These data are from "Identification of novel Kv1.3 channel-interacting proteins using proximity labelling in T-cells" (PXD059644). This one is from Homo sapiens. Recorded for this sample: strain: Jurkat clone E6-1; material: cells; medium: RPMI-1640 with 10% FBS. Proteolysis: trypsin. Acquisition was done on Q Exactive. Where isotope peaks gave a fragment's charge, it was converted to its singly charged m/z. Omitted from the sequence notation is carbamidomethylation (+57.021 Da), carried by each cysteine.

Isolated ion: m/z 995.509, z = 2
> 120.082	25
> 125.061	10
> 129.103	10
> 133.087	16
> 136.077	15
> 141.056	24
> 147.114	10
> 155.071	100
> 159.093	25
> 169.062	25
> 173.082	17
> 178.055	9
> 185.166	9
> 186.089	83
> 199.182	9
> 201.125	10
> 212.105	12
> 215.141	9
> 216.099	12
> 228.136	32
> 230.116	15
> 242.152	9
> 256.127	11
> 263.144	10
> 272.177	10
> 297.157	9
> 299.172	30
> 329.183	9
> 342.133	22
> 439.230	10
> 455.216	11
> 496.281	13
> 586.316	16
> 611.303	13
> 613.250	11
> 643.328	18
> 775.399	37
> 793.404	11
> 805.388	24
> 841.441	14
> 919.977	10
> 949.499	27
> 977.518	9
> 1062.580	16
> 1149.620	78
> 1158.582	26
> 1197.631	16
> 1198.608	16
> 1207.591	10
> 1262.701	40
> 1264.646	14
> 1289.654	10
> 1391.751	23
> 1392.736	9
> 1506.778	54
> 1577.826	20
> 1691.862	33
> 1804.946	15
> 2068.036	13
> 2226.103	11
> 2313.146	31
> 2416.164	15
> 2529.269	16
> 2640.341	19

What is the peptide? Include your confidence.
GQLNADEISLRPAQSFLM [firm, 99%]

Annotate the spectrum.
186.089 [b2] | 1149.620 [y10] | 1506.778 [y13] | 1262.701 [y11] | 1691.862 [y15] | 299.172 [b3] | 949.499 [y8] | 120.082 [F immonium] | 169.062 [b2-NH3] | 1391.751 [y12] | 1577.826 [y14] | 1062.580 [y9] | 1197.631 [b11] | 1804.946 [y16] | 793.404 [y7] | 263.144 [y2] | 297.157 [int(PAQ)]

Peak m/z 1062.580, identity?
Ion y9 is the peak at m/z 1062.580: the last 9 residues (LRPAQSFLM), charge 1+.

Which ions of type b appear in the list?
b2, b3 and b11.